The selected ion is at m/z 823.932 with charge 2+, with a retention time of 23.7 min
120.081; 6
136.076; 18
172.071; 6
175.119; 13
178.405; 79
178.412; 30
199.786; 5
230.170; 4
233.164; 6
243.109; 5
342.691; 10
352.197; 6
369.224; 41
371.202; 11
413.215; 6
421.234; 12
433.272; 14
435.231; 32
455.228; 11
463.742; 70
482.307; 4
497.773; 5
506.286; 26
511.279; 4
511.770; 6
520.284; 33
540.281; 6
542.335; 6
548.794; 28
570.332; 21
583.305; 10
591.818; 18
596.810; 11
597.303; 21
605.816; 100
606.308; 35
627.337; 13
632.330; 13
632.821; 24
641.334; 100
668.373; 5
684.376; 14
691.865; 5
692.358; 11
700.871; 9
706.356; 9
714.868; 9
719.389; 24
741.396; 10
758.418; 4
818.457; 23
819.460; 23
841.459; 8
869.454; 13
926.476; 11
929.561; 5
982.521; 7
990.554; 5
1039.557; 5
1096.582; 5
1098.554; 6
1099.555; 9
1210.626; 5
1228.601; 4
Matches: {"[TMTpro]-GAHNGQGLGNAFLS": "high, 99%"}
Share of listed intensity explained: 52% | Protein: Obg-like ATPase 1 (OLA1, Q9NTK5) | Protein positions: 99-112 | Cleavage: one end was not made by the enzyme | Order taken from the database: G1-A2, L13-S14
What each peak is: b2 +[TMTpro]-GA 433.272; b3 +H 570.332; b4 +N 684.376; b5 +G 741.396; b6 +Q 869.454; b7 +G 926.476; b7(2+) 463.742; b8 +L 1039.557; b8(2+) 520.284; b9 +G 1096.582; b9(2+) 548.794; b10 +N 1210.626; b10(2+) 605.816; b11(2+) +A 641.334; b12(2+) +F 714.868; b7-NH3(2+) 455.228; b8-H2O(2+) 511.279; b8-NH3(2+) 511.770; b9-NH3(2+) 540.281; b10-H2O(2+) 596.810; b10-NH3(2+) 597.303; b11-H2O(2+) 632.330; b11-NH3(2+) 632.821; b12-NH3(2+) 706.356; a3 542.335; a6 841.459; internal NG 172.071; internal GQG 243.109; immonium F 120.081

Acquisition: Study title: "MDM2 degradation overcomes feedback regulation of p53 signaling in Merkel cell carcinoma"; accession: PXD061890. The sample was obtained from Homo sapiens. Proteolysis was carried out with trypsin. Peptides were fragmented with HCD and the spectra were recorded on Orbitrap Fusion Lumos.